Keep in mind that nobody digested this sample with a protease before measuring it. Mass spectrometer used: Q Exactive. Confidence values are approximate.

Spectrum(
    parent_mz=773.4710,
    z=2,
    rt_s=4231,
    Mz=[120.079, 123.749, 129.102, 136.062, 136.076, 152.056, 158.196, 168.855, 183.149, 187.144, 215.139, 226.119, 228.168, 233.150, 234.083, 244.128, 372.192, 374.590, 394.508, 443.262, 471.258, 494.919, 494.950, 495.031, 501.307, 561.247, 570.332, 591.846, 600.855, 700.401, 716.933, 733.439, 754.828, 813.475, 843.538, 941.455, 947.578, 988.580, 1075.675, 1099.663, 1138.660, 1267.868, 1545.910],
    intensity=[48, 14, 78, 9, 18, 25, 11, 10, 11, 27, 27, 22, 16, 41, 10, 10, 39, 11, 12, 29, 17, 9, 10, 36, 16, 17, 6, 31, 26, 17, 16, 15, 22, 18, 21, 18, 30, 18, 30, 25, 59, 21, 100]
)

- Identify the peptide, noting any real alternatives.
  [Gln->pyro-Glu]-QIFVKTLTGKTITL (very strong)

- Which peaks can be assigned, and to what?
  120.079 Imm-F, 215.139 y2-H2O, 233.150 y2, 372.192 b3, 471.258 b4, 591.846 b11-H2O++, 600.855 b11++, 700.401 b6, 733.439 y7, 813.475 b7, 947.578 y9, 1075.675 y10, 1099.663 b10